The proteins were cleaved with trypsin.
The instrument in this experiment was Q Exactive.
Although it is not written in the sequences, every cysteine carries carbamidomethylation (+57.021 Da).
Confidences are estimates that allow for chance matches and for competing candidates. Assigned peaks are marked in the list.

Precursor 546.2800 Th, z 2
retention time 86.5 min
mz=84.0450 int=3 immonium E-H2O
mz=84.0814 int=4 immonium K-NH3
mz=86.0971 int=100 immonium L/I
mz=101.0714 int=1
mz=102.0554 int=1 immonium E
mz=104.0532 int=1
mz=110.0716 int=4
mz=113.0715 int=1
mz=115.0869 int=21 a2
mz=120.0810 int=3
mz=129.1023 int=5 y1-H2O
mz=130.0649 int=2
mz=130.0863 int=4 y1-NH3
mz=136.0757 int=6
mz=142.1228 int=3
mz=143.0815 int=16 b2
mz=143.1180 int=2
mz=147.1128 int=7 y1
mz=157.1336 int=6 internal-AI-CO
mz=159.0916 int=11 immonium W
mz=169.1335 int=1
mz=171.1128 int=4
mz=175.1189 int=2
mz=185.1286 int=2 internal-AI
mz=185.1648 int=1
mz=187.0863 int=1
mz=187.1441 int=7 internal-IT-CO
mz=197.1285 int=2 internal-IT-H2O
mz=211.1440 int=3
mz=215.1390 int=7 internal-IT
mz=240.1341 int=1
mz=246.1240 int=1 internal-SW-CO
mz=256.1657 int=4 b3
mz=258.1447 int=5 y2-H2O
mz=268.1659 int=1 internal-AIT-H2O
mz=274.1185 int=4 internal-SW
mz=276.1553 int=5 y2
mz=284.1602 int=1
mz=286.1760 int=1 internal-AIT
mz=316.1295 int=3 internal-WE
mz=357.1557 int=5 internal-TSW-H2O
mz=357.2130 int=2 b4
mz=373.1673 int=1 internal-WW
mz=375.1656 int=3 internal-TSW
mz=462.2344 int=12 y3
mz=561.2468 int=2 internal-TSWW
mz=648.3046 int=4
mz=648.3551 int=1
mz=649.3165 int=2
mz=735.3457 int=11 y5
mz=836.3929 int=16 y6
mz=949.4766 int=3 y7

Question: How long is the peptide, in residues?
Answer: It has 9 residues.

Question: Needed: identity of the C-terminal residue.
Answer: K (lysine).

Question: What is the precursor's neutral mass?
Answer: Subtract 1.00728 from the m/z and multiply the result by 2: 1090.545 Da.

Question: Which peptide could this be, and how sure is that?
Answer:
- AAITSWWEK, near certain

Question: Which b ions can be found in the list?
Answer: b2, b3 and b4.

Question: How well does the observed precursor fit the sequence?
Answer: The m/z calculates to 546.2796, so the error is +0.6 ppm.

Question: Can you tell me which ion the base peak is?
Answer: The annotation at m/z 86.0971 is immonium L/I, which stands for the immonium ion of leucine or isoleucine.